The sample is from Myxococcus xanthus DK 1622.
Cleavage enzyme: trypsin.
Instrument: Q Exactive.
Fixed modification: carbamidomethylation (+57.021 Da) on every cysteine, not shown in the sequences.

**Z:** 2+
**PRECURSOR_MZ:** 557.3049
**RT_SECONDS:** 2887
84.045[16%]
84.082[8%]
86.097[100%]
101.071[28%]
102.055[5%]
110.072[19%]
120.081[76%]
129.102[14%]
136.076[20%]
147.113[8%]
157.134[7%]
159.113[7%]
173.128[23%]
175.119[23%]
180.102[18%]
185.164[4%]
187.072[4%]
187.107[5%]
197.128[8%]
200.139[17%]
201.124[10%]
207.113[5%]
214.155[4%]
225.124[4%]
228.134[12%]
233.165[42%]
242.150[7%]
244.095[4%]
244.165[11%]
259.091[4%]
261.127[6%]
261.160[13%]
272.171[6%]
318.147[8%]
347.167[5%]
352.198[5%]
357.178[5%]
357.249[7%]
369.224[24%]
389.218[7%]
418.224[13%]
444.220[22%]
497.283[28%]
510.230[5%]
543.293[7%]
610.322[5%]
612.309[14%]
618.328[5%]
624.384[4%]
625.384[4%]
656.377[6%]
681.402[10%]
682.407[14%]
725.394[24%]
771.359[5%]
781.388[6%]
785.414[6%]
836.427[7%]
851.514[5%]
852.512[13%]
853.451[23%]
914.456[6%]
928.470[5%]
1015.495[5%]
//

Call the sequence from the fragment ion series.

A neutral mass of 1112.595 Da follows from the precursor at m/z 557.3049 with charge 2+.

We read the y series from the C-terminus, starting from water plus a proton (19.018):
y1 175.119: +156.101 = R
y2 272.171: +97.052 = P
y3 369.224: +97.053 = P
y4 497.283: +128.059 = Q
y5 612.309: +115.026 = D
y6 725.394: +113.085 = L/I
y7 853.451: +128.057 = Q
Beyond the last y ion, up to the whole peptide (MH+): 260.15 = a gap that may be F + L/I (this step gives no order)

b ions read from the N-terminal end; the starting point is a proton (1.007):
b2 261.160: +260.153 = a gap that may be F + L/I (this step gives no order)
b3 389.218: +128.058 = Q

That gives <260.153>QLDQPPR; these steps do not settle the rest. Each L may be isoleucine.

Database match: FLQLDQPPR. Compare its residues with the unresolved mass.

260.153 = FL (calculated 260.152)
The whole peptide comes to 1112.598 Da, against 1112.595 measured.

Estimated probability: 99%
Fragment ions: 175.119 [y1]; 272.171 [y2]; 369.224 [y3]; 497.283 [y4]; 612.309 [y5]; 725.394 [y6]; 853.451 [y7]; 261.160 [b2]; 389.218 [b3]; 352.198 [y3-NH3]; 836.427 [y7-NH3]; 418.224 [y7-H2O²⁺]; 233.165 [a2]; 214.155 [int. LQ-CO]; 242.150 [int. LQ]; 244.095 [int. DQ]; 357.178 [int. QLD]; 84.045 [Q-NH3 immonium]; 86.097 [L/I immonium]; 101.071 [Q immonium]; 120.081 [F immonium]
Likely co-fragmented peptide: SLEELVPGDR/2 at m/z 557.79, with 201.124 [b2]; 347.167 [y3]; 444.220 [y4]; 656.377 [y6]; 785.414 [y7]; 914.456 [y8]